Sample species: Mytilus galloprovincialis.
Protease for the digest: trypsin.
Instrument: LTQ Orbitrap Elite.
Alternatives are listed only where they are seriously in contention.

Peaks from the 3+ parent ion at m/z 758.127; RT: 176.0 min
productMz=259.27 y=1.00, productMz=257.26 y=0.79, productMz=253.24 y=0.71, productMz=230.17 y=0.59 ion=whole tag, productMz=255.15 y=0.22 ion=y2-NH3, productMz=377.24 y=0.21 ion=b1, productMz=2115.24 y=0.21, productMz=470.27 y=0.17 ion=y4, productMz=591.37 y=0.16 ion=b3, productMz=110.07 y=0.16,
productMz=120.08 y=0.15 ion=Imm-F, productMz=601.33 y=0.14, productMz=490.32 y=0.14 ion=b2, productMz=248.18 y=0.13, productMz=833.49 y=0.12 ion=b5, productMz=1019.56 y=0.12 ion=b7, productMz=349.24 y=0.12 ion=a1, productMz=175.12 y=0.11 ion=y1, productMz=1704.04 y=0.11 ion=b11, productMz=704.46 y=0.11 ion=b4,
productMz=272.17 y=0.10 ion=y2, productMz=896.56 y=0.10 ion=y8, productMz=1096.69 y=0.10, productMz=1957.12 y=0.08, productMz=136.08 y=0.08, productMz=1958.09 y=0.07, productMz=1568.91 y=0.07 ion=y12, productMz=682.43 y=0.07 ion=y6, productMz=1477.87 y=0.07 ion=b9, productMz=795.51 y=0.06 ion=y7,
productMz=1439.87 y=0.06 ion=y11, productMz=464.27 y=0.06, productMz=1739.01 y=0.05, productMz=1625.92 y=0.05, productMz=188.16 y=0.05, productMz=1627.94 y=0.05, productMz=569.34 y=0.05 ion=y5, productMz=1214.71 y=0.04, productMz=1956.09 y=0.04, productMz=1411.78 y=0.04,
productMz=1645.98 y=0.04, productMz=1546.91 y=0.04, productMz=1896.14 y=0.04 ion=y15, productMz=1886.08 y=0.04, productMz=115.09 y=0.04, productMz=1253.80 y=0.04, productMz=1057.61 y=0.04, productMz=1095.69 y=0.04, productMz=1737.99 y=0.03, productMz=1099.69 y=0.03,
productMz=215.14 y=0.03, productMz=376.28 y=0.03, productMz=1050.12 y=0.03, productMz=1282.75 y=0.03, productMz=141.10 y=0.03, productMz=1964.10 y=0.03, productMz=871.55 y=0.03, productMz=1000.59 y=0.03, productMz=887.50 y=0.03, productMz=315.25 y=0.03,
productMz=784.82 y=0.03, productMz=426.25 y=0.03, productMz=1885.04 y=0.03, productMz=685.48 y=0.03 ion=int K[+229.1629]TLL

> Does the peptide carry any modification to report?
Yes. On the peptide: a TMT 6/10/11-plex tag on the N-terminus and a TMT 6/10/11-plex tag on K8.

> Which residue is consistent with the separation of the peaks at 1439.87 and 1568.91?
Difference 129.04, in line with glutamate (E) (residue mass 129.04).

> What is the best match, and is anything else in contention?
[+229.1629]-FLTLEADK[+229.1629]TLLVPTPR 99%

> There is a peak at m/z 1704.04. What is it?
The peak at m/z 1704.04 belongs to b11, i.e. the first 11 residues (FLTLEADKTLL), charge 1+.

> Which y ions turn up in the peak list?
y1, y2, y4, y5, y6, y7, y8, y11, y12 and y15.